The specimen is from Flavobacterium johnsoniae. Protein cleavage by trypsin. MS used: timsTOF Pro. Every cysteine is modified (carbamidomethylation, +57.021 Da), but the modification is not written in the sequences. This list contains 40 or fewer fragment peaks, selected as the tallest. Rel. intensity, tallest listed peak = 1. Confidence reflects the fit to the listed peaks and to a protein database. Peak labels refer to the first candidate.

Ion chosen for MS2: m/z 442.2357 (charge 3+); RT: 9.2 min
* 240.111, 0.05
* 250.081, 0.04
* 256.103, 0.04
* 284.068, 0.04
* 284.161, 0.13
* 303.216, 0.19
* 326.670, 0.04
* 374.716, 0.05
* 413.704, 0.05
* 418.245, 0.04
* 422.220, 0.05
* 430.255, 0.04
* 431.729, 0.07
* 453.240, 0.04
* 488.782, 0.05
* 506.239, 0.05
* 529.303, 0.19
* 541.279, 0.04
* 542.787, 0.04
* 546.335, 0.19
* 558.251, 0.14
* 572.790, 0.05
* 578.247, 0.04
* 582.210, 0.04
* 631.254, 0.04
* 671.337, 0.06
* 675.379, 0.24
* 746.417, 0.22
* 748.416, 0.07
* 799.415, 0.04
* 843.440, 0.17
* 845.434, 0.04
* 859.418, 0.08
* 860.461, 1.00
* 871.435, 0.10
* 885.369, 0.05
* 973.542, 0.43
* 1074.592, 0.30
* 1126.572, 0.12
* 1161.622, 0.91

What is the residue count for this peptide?
It has 11 residues.

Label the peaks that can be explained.
303.216 → y2 +KR
418.245 → y3 +D
546.335 → y4 +K
675.379 → y5 +E
746.417 → y6 +A
860.461 → y7 +N
973.542 → y8 +I
1074.592 → y9 +T
1161.622 → y10 +S
529.303 → y4-NH3
843.440 → y7-NH3
422.220 → y7-NH3²⁺

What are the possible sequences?
YSTINAEKDKR (confidence 99%)

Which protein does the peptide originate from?
Uncharacterized protein (Fjoh_1765, A5FJ27), residues 449 to 459.

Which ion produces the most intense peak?
m/z 860.461 is assigned as y7, that is, the last 7 residues (NAEKDKR), charge 1+.

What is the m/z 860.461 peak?
The ion at m/z 860.461 is y7, corresponding to the last 7 residues (NAEKDKR), charge 1+.